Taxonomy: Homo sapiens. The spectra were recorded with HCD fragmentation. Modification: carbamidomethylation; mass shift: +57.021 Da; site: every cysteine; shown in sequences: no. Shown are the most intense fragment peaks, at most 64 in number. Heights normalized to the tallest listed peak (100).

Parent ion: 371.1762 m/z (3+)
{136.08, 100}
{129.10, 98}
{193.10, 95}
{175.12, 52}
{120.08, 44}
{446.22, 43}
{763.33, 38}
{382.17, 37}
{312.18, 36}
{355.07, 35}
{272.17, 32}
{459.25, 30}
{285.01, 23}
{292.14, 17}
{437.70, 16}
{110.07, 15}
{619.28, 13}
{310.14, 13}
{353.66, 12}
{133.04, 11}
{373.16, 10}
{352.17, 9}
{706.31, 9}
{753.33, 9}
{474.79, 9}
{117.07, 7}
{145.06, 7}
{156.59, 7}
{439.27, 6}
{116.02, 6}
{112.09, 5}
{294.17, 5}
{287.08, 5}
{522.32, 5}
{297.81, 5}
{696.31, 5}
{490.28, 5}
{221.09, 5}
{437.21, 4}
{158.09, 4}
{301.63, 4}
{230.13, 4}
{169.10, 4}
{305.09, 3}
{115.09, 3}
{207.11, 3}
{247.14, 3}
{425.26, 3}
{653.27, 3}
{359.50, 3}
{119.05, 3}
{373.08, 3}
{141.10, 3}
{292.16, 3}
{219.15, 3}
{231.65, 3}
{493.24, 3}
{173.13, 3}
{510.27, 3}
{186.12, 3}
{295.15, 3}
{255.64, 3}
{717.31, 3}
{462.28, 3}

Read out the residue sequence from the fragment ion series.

The neutral mass of the precursor (m/z 371.1762, 3+) is 1110.507 Da.

y series | from C-terminus | start H2O + H+ (19.018):
y1 175.12: +156.10 = R
y2 312.18: +137.06 = H
y3 459.25: +147.07 = F
y4 619.28: +160.03 = C(+57.02)
y5 706.31: +87.03 = S
y6 763.33: +57.02 = G
Going from the last y ion to the whole peptide (MH+): 348.18 = a gap, not read here

Series: b; read from: N-terminus; start: a proton (1.007):
b2 221.09: +220.08 = a gap, perhaps G + Y
b 493.24: +272.15 = a gap, not read here
b 653.27: +160.03 = C(+57.02)
Mass difference, last b ion to MH+ minus H2O: 440.23 = a gap, not read here

The complement of y 763.33 lies 128.10 from b 221.09: K

Sequence with mass gaps: <220.08>KGSCFHR.

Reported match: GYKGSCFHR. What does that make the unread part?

GY weighs 220.085, for the gap of 220.08.
Calculated mass 1110.503 Da; observed 1110.507 Da.

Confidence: confident, 99%
Fragment matches: 110.07 is imm H | 112.09 is imm R-NH3 | 117.07 is internal GS-CO | 120.08 is imm F | 133.04 is imm C(cam) | 136.08 is imm Y | 145.06 is internal GS | 156.59 is y2²⁺ | 158.09 is y1-NH3 | 175.12 is y1 | 186.12 is internal KG | 193.10 is a2 | 221.09 is b2 | 230.13 is y3²⁺ | 287.08 is internal GSC-H2O | 292.16 is internal YK | 294.17 is y2-H2O | 295.15 is y2-NH3 | 297.81 is y7³⁺ | 301.63 is y4-NH3²⁺ | 305.09 is internal GSC | 310.14 is y4²⁺ | 312.18 is y2 | 352.17 is y8³⁺ | 353.66 is y5²⁺ | 373.16 is y6-H2O²⁺ | 382.17 is y6²⁺ | 437.21 is y7-H2O²⁺ | 437.70 is y7-NH3²⁺ | 446.22 is y7²⁺ | 459.25 is y3 | 493.24 is b5 | 619.28 is y4 | 653.27 is b6 | 706.31 is y5 | 763.33 is y6